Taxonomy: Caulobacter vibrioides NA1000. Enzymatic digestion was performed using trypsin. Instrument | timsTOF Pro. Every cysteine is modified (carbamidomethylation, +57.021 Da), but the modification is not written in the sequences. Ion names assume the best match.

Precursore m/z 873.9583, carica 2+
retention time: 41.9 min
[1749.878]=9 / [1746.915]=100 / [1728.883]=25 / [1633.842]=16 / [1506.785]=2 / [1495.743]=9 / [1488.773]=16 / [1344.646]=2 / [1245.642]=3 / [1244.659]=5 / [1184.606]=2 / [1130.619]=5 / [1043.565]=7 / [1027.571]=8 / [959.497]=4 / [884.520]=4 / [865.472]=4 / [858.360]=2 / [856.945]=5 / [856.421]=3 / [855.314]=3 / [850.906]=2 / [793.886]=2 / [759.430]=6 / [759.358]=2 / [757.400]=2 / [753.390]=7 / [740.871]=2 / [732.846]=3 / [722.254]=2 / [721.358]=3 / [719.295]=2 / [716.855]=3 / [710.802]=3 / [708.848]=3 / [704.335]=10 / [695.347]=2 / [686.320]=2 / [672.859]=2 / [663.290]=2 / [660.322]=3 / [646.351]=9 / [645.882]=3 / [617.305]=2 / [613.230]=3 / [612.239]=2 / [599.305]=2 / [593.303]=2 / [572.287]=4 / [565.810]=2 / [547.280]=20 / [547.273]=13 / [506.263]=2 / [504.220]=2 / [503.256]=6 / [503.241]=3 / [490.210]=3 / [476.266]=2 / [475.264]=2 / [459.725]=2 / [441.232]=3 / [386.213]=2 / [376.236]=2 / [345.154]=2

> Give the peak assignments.
547.280 y5, 646.351 y6 +V, 759.430 y7 +L, 1043.565 y10 +GNL, 1130.619 y11 +S, 565.810 y11^2+, 1244.659 y12 +N, 753.390 y15^2+ +GGF, 1633.842 y16 +Q, 503.256 b5, 617.305 b6 +N, 704.335 b7 +S, 1488.773 y15-NH3, 599.305 b6-H2O, 686.320 b7-H2O, 858.360 b9-NH3, 475.264 a5, 1746.915 p

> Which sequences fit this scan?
{"IQGGFNSGNLLVGDISR": "99%"}

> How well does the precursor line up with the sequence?
Compared with the calculated m/z (873.9603), the error amounts to -2.3 ppm.

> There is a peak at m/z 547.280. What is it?
The signal at m/z 547.280 is annotated y5: the last 5 residues (GDISR), charge 1+.

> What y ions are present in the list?
y5, y6, y7, y10, y11, y12, y15 and y16.